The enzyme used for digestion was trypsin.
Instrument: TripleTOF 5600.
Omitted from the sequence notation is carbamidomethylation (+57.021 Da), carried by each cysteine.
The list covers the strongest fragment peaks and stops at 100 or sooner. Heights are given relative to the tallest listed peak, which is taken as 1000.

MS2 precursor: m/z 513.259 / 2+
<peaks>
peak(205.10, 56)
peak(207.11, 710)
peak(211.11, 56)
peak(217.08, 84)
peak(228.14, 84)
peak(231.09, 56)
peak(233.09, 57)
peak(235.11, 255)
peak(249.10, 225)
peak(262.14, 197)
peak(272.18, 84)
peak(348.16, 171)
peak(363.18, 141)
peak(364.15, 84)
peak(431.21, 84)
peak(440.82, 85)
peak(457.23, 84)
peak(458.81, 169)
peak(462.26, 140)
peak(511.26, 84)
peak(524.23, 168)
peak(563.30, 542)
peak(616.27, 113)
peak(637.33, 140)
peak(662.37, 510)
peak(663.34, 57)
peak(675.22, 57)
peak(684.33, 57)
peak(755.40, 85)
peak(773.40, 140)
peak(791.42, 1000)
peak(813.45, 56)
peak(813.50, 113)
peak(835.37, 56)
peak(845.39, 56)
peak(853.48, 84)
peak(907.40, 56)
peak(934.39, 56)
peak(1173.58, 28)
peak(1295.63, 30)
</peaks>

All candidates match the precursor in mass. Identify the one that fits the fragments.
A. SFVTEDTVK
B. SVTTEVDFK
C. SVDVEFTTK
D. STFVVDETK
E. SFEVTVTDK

E
Count of matched b and y ions: 3 for A, 1 for B, 0 for C, 0 for D and 9 for E.

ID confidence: near certain
Marked peaks:
262.14,y2
363.18,y3
462.26,y4
563.30,y5
662.37,y6
791.42,y7
235.11,b2
364.15,b3
663.34,b6
773.40,y7-H2O
207.11,a2
217.08,internal TD